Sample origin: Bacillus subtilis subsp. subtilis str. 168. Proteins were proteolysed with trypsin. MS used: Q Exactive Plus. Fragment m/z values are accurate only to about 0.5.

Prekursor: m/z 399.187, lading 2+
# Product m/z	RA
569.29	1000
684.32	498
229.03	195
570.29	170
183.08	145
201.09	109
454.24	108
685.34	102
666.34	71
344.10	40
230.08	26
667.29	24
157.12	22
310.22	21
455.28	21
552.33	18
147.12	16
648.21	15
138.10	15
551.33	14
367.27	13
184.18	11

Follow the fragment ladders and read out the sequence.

Precursor (2+) at m/z 399.187: neutral mass 796.359 Da.

y ions in order from the C-terminus, measured from water plus a proton (19.018):
y1 147.12: +128.10 = K/Q
y2 310.22: +163.10 = Y
y4 454.24: +144.02 = possibly G + S (order not shown)
y5 569.29: +115.05 = D
y6 684.32: +115.03 = D
Difference between MH+ and the last y ion: 113.05 = L/I

b ions read from the N-terminal end; the starting point is a proton (1.007):
b2 229.03: +228.02 = possibly D + L/I, or E + V, or M + P, or N + N (order not shown)
b3 344.10: +115.07 = D

These singly charged ions give only part of the sequence: LDD<144.02>Y(K/Q). Read L as L or I.

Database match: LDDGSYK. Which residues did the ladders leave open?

144.02 Da is GS, whose residues add up to 144.053.
Peptide mass: 796.360 Da (calculated).

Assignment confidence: almost certain
Marked peaks: 569.29 [y(5)], 684.32 [y(6)], 229.03 [b(2)], 570.29 [y(5) isotope], 201.09 [a(2)], 454.24 [y(4)], 685.34 [y(6) isotope], 666.34 [y(6)-H2O], 344.10 [b(3)], 310.22 [y(2)], 455.28 [y(4) isotope], 147.12 [y(1)]